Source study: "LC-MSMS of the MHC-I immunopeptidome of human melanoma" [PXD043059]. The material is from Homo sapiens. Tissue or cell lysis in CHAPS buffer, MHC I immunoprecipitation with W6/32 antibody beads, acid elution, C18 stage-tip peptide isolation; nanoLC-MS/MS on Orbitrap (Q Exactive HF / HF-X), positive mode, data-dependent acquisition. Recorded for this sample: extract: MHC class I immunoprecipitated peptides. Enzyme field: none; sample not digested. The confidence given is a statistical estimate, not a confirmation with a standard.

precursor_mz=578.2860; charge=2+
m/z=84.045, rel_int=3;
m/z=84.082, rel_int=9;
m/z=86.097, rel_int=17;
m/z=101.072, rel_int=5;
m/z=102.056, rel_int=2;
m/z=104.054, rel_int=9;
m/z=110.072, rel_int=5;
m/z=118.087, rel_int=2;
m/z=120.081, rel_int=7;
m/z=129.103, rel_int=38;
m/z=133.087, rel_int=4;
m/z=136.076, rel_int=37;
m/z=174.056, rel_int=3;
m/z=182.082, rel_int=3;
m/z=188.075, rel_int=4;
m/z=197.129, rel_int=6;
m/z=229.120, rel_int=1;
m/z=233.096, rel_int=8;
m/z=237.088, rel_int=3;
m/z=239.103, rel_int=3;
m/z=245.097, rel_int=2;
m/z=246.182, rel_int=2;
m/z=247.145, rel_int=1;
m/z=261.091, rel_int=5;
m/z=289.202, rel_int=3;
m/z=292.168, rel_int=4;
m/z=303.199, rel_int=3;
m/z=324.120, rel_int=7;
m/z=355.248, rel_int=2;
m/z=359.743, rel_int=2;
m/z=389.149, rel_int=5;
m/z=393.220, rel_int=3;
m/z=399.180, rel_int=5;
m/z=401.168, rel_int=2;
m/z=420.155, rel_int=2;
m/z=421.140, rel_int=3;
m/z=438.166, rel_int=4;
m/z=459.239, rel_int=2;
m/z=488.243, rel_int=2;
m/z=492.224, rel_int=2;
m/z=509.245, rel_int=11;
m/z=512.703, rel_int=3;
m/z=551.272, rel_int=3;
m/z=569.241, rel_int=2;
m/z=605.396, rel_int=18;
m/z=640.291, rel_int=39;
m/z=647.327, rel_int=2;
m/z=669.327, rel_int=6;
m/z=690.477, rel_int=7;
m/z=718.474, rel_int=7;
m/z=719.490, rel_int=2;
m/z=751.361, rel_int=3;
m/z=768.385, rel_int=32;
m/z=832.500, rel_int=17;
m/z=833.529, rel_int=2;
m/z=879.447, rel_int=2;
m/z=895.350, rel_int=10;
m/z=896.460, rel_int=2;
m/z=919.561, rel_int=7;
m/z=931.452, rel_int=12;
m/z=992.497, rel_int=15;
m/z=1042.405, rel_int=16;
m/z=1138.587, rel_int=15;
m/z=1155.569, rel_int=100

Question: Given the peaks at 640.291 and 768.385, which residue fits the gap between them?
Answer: They sit 128.094 apart, and that matches lysine (K) (residue mass 128.095).

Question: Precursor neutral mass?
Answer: (m/z − 1.00728) × 2 = 1154.557 Da.

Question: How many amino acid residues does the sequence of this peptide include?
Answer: Its length is 9 residues.

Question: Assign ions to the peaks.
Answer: 84.045 [a1], 84.082 [K-17 immonium], 86.097 [L/I immonium], 101.072 [Q immonium], 104.054 [M immonium], 136.076 [Y immonium], 182.082 [y1], 197.129 [a2], 239.103 [y2], 459.239 [b7^2], 492.224 [y4-17], 509.245 [y4], 640.291 [y5], 647.327 [b5], 751.361 [y6-17], 768.385 [y6], 931.452 [y7], 1155.569 [precursor]

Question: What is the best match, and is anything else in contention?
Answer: (pyro)-QLYKMRNGY (almost certain)
Probably mixed in: MEQVFEM(ox)KV, charge 2, m/z 578.77; its peaks: 118.087 [y1], 246.182 [y2], 261.091 [b2], 389.149 [b3], 393.220 [y3], 669.327 [y5], 896.460 [y7]